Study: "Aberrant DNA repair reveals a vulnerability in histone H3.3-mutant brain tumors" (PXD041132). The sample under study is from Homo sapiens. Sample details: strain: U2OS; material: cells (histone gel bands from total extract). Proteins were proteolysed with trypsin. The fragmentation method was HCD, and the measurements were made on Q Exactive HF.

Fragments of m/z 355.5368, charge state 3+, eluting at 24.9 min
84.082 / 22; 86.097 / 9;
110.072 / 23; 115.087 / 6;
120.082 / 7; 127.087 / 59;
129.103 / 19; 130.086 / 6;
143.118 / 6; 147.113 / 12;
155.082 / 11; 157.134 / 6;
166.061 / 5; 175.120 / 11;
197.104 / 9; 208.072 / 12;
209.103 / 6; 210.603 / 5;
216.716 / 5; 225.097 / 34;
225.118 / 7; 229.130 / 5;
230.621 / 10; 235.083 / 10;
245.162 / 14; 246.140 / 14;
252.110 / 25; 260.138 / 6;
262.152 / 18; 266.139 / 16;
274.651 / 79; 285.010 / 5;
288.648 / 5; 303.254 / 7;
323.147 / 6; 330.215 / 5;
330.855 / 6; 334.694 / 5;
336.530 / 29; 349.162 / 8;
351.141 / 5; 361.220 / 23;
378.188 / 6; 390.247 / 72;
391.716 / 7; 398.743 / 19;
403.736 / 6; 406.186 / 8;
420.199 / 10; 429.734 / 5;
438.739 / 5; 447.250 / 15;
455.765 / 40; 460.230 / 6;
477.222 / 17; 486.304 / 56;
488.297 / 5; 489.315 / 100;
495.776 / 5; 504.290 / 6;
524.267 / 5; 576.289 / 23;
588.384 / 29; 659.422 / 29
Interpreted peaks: 84.082 [imm. K-NH3]; 110.072 [imm. H]; 127.087 [a_2]; 129.103 [y_1-H2O]; 130.086 [y_1-NH3]; 147.113 [y_1]; 155.082 [b_2]; 209.103 [internal HA]; 245.162 [y_4^2]; 252.110 [internal NH]; 288.648 [b_6^2]; 323.147 [internal NHA]; 330.215 [y_6^2]; 336.530 [y_9^3]; 349.162 [internal PNH]; 378.188 [a_4]; 390.247 [y_3]; 398.743 [y_7^2]; 406.186 [b_4]; 420.199 [internal PNHA]; 447.250 [y_8-NH3^2]; 455.765 [y_8^2]; 477.222 [b_5]; 489.315 [y_4]; 495.776 [y_9-NH3^2]; 504.290 [y_9^2]; 576.289 [b_6]; 588.384 [y_5]; 659.422 [y_6]
Leading candidate: GPNHAVVSRK (99%)
PTMs: none; Formula: C45H77N17O13; Calculated mass: 1063.5887 Da; From protein: Serotransferrin (TF, Q29443); Organism: Bos taurus